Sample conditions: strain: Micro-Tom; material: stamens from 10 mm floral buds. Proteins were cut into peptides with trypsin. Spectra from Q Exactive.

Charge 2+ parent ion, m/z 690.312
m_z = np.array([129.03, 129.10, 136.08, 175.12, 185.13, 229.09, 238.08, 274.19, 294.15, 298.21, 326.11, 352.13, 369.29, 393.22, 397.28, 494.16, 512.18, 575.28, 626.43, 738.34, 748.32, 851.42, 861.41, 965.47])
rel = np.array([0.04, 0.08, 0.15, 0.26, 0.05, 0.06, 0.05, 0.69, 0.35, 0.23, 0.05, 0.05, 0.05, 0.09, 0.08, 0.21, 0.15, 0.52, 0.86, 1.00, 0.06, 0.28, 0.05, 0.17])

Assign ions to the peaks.
| m/z | ion |
|---|---|
| 738.34 | y6 |
| 274.19 | y2 |
| 575.28 | y5 |
| 851.42 | y7 |
| 175.12 | y1 |
| 965.47 | y8 |
| 512.18 | b6-NH3 |
| 136.08 | imm(Y) |
| 229.09 | NN internal |

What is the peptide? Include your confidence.
EGGGNNIYGEDVR, 99%

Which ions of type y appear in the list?
y1, y2, y5, y6, y7 and y8.

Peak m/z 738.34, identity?
m/z 738.34 is identified as y6, representing the last 6 residues (YGEDVR), charge 1+.

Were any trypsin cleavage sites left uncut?
There are none.

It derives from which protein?
Glutathione synthetase, chloroplastic (GSH2, O22494), residues 439 to 451.